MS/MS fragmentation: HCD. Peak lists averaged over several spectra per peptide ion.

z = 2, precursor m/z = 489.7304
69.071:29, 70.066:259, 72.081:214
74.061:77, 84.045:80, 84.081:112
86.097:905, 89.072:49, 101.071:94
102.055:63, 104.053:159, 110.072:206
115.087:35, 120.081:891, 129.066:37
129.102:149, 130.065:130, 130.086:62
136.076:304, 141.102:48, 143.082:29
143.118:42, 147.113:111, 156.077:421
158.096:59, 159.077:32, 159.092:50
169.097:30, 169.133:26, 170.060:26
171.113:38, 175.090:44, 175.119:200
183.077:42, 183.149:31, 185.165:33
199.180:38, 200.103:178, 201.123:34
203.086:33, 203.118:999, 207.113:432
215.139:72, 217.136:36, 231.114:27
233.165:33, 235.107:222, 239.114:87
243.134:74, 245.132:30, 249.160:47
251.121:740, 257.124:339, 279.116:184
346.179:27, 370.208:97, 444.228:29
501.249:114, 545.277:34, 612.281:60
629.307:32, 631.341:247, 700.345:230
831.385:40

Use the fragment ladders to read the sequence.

The precursor's neutral mass is 977.446 Da, given m/z 489.7304 and charge 2+.

y ladder from the C-terminus, baseline water + proton = 19.018:
y1 156.077: +137.059 = H
y2 257.124: +101.047 = T
y3 370.208: +113.084 = L/I
y4 501.249: +131.041 = M
y5 629.307: +128.058 = Q
y6 700.345: +71.038 = A
y7 831.385: +131.040 = M
Last y ion to whole peptide (MH+): 147.07 = F

Peptide match FMAQMLTH; calc. mass 977.446 Da. The ladders do not distinguish L from I.

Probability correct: 0.99
What each peak is: 74.061 [imm T]; 84.045 [imm Q-NH3]; 86.097 [imm L/I]; 101.071 [imm Q]; 104.053 [imm M]; 110.072 [imm H]; 120.081 [imm F]; 156.077 [y1]; 175.090 [internal MA-CO]; 200.103 [internal AQ]; 203.086 [internal MA]; 215.139 [internal LT]; 217.136 [internal ML-CO]; 239.114 [y2-H2O]; 245.132 [internal ML]; 257.124 [y2]; 279.116 [b2]; 346.179 [internal MLT]; 370.208 [y3]; 444.228 [internal AQML]; 501.249 [y4]; 612.281 [y5-NH3]; 629.307 [y5]; 700.345 [y6]; 831.385 [y7]